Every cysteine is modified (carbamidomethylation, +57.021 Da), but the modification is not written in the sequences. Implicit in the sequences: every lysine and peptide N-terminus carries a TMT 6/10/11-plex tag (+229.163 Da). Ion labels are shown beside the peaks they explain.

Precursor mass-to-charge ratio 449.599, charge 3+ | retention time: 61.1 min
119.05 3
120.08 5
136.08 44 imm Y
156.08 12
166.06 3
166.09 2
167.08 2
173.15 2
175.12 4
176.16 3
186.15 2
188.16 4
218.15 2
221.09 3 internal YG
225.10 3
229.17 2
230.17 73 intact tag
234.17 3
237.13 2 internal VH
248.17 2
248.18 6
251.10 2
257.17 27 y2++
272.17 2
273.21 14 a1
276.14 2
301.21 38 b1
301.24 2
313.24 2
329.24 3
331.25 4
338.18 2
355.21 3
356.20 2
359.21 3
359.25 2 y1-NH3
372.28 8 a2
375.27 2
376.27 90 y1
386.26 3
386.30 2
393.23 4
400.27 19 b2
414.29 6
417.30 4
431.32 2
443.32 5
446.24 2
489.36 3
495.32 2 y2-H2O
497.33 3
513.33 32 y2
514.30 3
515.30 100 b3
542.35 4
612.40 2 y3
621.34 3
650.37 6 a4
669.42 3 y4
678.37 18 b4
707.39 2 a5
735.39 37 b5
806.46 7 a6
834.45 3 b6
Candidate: AVDYGVHK
Probability: 0.99
Calculated mass: 1345.7760 Da
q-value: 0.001
Precursor neutral mass: 1345.775 Da
Order not shown by the fragments: none

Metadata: Digestion was done with trypsin. Acquisition: HCD on Q Exactive.